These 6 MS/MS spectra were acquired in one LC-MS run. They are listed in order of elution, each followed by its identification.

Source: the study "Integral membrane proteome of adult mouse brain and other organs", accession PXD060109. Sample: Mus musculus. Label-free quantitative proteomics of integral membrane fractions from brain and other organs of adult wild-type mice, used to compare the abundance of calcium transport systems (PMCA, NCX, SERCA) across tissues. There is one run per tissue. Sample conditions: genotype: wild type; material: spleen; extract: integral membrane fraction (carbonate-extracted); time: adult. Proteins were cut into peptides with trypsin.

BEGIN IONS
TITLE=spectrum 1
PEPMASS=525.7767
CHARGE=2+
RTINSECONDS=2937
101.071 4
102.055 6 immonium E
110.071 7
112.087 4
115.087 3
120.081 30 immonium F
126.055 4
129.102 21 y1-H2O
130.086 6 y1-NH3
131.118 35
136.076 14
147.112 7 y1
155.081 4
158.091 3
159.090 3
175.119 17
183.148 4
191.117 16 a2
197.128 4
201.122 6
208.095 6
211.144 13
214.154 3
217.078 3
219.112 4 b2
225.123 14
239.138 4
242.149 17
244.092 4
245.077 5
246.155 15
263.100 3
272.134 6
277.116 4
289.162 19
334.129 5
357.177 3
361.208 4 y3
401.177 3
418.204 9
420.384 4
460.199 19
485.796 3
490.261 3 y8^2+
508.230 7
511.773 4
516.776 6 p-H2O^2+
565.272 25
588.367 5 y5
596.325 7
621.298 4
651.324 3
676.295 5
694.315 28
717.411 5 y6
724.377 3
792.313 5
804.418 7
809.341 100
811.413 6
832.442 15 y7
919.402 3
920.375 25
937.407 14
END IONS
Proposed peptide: AFDEVKVDK
Probability: 0.99
Other possibilities: none found
Backbone bonds with an ion: 6 of 8 | Protein's organism: Mus musculus
Apparently also in the isolation window: LQDEFENR (2+), giving y1 175.119, b2 242.149, y2 289.162, b3 357.177, y3 418.204, y4 565.272, y5 694.315, y6 809.341

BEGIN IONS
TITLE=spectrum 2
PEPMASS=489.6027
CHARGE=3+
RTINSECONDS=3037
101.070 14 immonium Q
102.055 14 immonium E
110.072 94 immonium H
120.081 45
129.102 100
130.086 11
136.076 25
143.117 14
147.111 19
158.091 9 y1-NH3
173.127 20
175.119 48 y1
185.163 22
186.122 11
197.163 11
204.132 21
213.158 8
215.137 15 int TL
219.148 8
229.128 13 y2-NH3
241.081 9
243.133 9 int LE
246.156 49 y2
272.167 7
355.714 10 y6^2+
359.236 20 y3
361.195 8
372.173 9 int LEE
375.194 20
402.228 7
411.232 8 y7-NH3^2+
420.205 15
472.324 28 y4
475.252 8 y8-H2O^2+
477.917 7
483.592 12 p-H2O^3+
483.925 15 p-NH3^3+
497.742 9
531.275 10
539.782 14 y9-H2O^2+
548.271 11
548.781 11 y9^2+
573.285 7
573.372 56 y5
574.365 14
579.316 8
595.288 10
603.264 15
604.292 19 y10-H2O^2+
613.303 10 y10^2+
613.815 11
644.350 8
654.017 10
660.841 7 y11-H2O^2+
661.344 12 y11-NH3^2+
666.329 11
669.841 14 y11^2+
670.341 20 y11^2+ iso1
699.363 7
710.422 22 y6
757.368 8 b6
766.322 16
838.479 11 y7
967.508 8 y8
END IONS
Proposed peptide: KLEEEQHTLLAR
Probability: 0.99
Other possibilities: none found
Backbone bonds with an ion: 11 of 11 | Protein's organism: Mus musculus

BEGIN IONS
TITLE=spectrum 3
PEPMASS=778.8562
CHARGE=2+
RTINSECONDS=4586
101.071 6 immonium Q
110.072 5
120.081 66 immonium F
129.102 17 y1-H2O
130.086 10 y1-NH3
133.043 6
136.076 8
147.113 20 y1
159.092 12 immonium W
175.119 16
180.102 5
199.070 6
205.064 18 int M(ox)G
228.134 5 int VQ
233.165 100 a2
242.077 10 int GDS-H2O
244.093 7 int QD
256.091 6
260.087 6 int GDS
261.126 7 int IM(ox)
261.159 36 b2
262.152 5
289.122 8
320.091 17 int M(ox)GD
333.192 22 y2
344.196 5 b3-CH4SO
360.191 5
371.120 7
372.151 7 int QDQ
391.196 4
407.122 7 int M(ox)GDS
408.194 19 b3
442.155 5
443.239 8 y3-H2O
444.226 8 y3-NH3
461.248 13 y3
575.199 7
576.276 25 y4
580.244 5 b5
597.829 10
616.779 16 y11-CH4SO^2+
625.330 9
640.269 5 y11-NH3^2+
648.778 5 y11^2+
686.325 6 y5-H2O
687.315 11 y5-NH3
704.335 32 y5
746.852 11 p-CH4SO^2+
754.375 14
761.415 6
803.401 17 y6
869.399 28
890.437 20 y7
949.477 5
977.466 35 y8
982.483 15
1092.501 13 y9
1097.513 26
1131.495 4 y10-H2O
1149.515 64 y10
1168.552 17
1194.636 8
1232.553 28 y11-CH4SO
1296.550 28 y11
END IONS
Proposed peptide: FIM(ox)GDSSVQDQWK
Probability: 0.99
Other possibilities: none found
Backbone bonds with an ion: 11 of 12 | Protein's organism: Mus musculus

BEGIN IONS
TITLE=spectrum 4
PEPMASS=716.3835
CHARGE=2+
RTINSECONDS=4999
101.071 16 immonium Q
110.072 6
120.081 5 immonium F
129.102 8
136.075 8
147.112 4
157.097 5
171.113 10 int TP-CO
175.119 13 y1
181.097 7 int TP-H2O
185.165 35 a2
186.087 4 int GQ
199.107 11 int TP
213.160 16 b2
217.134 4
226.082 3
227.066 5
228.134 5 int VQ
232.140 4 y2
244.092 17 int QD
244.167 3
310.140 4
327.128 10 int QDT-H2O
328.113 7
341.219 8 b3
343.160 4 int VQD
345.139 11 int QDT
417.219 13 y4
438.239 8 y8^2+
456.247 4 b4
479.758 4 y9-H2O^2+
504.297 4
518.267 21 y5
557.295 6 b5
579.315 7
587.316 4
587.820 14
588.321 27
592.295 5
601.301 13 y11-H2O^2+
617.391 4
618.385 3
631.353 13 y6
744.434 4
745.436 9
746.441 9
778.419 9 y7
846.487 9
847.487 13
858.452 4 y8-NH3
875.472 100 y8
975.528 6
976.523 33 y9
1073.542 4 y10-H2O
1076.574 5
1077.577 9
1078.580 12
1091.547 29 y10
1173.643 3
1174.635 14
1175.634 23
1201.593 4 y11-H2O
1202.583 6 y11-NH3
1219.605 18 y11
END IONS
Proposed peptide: LVQDTPFLTGQGR
Probability: 0.99
Other possibilities: none found
Backbone bonds with an ion: 10 of 12 | Protein's organism: Mus musculus

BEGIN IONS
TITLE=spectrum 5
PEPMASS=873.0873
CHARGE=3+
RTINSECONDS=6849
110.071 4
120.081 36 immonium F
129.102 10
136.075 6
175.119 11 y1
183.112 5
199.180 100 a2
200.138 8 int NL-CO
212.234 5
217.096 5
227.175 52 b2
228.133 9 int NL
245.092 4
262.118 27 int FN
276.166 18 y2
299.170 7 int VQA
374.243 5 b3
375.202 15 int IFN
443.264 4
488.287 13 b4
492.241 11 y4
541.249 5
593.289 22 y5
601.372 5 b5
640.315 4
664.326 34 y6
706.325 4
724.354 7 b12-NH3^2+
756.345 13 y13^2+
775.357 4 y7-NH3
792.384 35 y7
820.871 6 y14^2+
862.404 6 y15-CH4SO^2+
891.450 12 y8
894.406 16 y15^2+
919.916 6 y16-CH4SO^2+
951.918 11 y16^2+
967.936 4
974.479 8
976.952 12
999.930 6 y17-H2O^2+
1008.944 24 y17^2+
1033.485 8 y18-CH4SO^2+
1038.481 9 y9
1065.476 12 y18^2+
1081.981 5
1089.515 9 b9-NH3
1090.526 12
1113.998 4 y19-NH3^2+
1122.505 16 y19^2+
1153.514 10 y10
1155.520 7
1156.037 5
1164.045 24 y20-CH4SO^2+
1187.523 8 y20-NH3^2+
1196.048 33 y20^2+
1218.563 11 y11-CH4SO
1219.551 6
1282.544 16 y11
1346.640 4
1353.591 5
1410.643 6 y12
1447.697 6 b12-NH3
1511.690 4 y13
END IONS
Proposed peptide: IIFNLNDFETKEDM(ox)VQATSETR
Probability: 0.99
Other possibilities: none found
Backbone bonds with an ion: 19 of 21 | Protein's organism: Mus musculus

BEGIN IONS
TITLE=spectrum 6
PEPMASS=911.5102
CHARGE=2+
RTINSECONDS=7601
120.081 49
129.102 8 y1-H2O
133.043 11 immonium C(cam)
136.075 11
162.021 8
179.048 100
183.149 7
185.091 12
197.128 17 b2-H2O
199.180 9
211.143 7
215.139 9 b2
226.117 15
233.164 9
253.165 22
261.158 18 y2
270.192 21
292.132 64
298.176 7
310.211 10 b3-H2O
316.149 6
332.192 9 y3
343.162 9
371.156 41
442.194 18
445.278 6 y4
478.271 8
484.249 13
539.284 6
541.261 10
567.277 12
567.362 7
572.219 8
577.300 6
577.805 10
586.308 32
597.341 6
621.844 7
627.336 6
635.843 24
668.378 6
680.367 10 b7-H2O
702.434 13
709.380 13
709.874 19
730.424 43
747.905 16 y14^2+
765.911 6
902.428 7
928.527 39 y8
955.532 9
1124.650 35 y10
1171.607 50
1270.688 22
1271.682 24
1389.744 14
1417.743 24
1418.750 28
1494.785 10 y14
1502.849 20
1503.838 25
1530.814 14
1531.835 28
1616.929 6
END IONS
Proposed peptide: LTLPSGEPVPC(cam)LLLANK
Probability: 0.90
Other possibilities: none found
Backbone bonds with an ion: 7 of 16 | Protein's organism: Mus musculus